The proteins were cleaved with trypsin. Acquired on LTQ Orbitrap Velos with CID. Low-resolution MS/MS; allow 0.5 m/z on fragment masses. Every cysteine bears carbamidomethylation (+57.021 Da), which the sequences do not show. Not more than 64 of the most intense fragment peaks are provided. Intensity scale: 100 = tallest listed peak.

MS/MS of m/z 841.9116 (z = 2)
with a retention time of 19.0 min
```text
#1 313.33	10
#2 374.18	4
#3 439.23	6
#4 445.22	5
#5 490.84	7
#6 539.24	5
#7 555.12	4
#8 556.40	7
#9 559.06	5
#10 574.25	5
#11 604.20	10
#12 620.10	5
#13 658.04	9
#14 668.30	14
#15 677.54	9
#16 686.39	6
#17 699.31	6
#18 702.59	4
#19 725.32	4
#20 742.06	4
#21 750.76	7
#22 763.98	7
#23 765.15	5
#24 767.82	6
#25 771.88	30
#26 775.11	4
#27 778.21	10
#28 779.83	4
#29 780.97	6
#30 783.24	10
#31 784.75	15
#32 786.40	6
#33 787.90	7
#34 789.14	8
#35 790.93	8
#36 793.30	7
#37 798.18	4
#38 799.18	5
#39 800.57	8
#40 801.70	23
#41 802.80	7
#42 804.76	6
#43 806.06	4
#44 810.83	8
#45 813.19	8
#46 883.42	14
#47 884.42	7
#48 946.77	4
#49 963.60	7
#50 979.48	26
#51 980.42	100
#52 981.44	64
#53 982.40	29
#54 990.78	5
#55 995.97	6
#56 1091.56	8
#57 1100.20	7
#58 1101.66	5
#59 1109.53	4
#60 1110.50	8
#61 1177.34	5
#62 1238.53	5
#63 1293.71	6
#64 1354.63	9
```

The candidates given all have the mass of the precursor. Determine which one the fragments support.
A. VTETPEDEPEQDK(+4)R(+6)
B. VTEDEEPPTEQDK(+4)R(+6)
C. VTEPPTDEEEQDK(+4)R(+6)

The answer is B. Match counts for b and y ions: 5 for A, 15 for B and 4 for C.

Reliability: secure
Fragment assignments: 313.33 -> y2; 445.22 -> b4; 490.84 -> y8 2+; 539.24 -> y4-NH3; 556.40 -> y4; 574.25 -> b5; 668.30 -> y5-NH3 or y11-H2O 2+; 677.54 -> y11 2+; 742.06 -> y12 2+; 786.40 -> y6; 800.57 -> b7; 883.42 -> y7; 884.42 -> y7 iso1; 963.60 -> y8-NH3; 980.42 -> y8; 981.44 -> y8 iso1; 1091.56 -> y9-H2O